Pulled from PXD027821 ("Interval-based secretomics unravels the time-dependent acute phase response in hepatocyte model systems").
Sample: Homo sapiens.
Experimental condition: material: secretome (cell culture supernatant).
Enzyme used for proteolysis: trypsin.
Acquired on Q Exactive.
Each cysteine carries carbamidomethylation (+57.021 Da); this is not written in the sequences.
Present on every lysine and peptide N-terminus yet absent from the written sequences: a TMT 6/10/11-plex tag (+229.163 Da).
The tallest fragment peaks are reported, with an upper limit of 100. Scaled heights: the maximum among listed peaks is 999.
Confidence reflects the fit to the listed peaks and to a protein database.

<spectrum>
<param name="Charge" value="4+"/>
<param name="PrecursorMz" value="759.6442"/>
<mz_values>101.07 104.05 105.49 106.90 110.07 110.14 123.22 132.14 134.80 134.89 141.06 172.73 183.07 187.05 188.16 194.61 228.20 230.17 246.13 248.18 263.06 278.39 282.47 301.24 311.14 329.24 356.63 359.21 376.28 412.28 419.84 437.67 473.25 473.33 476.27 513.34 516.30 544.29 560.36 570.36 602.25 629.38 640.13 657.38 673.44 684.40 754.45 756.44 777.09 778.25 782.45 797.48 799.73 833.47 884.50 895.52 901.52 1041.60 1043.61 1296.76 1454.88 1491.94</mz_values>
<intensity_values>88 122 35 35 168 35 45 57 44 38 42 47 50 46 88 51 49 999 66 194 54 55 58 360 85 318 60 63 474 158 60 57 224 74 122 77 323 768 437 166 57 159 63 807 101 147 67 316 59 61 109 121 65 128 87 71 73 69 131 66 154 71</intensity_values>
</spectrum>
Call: ENALVQMADGNQAQLAMSHLNGHK
P(correct): 90%
Close rivals: none
Mods: only the fixed ones
Intensity explained: 55%
From protein: Polypyrimidine tract-binding protein 1 (PTBP1, P26599)
Protein's organism: Homo sapiens
Residues whose order the peaks leave open: M7-H19
Peak assignments: 376.28 [y1] | 513.34 [y2] | 570.36 [y3] | 684.40 [y4] | 797.48 [y5] | 359.21 [b1] | 473.25 [b2] | 544.29 [b3] | 657.38 [b4] | 756.44 [b5] | 884.50 [b6] | 516.30 [a3] | 629.38 [a4] | 101.07 [imm. Q] | 104.05 [imm. M] | 110.07 [imm. H] | 230.17 [intact tag]